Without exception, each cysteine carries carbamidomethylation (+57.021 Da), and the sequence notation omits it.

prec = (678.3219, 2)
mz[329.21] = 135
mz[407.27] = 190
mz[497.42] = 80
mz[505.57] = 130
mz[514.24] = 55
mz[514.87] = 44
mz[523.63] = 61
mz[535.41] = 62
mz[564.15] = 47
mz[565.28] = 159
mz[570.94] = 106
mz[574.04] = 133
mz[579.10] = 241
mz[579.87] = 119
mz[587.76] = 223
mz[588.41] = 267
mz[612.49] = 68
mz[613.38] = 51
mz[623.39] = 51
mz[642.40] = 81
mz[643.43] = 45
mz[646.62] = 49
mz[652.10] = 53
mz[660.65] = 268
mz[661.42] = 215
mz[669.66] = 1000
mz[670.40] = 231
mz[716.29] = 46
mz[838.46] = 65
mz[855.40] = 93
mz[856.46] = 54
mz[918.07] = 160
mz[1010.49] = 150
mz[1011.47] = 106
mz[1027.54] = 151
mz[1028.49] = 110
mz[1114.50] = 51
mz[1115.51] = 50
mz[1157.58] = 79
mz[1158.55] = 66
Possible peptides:
* QIRAGNSQGDFY	fairly confident, 90%
Elemental formula: C58H86N18O20; Monoisotopic mass: 1354.6266 Da; Precursor error: +2.0 ppm; Bond coverage: 4 of 11; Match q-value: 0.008; Source protein: EGF-containing fibulin-like extracellular matrix protein 2 (EFEMP2, O95967); Observed mass: 1354.629 Da; Stretches of unproven order: Q1-I2, R3-N6, S7-Q8, G9-D10, F11-Y12
Peaks accounted for: {"329.21": "y2", "716.29": "y6", "1114.50": "y10", "855.40": "b8", "1027.54": "b10", "623.39": "b6-NH3", "838.46": "b8-NH3", "1010.49": "b10-NH3", "1157.58": "b11-NH3", "669.66": "p-H2O²⁺", "856.46": "b8 iso1", "1011.47": "b10-NH3 iso1", "1028.49": "b10 iso1", "1158.55": "b11-NH3 iso1"}

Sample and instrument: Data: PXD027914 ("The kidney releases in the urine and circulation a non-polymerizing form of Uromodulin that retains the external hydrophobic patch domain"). The origin of the sample is Homo sapiens. Conditions of this sample: method: Orbitrap Fusion Lumos, chymotrypsin digest, CID. enzyme=chymotrypsin. Fragmentation used: CID. Fragments were measured at unit resolution, so match them within 0.5 m/z.